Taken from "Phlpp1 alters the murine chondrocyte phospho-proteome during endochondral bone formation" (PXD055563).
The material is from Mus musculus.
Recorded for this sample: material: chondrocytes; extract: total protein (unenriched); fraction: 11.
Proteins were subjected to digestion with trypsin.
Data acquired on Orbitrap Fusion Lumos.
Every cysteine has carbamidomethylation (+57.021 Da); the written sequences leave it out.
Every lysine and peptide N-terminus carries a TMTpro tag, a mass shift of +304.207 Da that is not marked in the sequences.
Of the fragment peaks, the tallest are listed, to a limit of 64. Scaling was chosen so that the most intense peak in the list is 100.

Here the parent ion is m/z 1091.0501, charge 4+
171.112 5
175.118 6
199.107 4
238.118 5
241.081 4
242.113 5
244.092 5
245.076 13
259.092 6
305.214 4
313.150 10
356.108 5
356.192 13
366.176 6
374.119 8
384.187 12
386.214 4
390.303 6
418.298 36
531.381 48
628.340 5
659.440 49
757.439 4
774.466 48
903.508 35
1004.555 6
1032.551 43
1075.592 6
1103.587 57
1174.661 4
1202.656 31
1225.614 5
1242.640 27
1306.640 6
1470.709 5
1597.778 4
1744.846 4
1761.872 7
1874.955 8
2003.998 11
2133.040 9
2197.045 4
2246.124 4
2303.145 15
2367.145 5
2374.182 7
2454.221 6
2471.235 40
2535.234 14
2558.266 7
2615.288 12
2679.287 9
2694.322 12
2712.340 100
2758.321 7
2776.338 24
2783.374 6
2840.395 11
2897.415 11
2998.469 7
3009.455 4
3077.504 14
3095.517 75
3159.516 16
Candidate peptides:
1) LIQDEEAVPTGGAPGSPAGLEEIFGSLDSLREEIEQM[+15.9949]R [90%]
PTMs: oxidation on M37; Monoisotopic mass: 4360.1705 Da; Intensity explained: 92%; Bond coverage: 15 of 37; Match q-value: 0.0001; Protein match: Collagen alpha-2(XI) chain (Col11a2, Q64739); Protein positions: 1521-1558; Taxon: Mus musculus; Measured neutral mass: 4360.171 Da; Order taken from the database: P9-A13, G15-S16, P17-A18, G19-L20, E21-D28, S29-M37
Identified fragments:
171.112  int AV
175.118  y1
199.107  int PT
241.081  int EE-H2O
242.113  int PGS
244.092  int QD
245.076  int DE
259.092  int EE
305.214  cleaved tag
313.150  int PTGG
356.108  int DEE-H2O
374.119  int DEE
384.187  int PTGGA
386.214  y3-CH4SO
390.303  a1
418.298  b1
531.381  b2
628.340  y5-CH4SO
659.440  b3
757.439  b4-NH3
774.466  b4
903.508  b5
1004.555  a6
1032.551  b6
1075.592  a7
1103.587  b7
1174.661  a8
1202.656  b8
1242.640  y10-CH4SO
1306.640  y10
1761.872  y15-CH4SO
1874.955  y16-CH4SO
2003.998  y17-CH4SO
2133.040  y18-CH4SO
2197.045  y18
2246.124  y19-CH4SO
2303.145  y20-CH4SO
2367.145  y20
2374.182  y21-CH4SO
2471.235  y22-CH4SO
2535.234  y22
2558.266  y23-CH4SO
2615.288  y24-CH4SO
2679.287  y24
2712.340  y25-CH4SO
2758.321  y25-H2O
2776.338  y25
2783.374  y26-CH4SO
2840.395  y27-CH4SO
2897.415  y28-CH4SO
2998.469  y29-CH4SO
3095.517  y30-CH4SO
3159.516  y30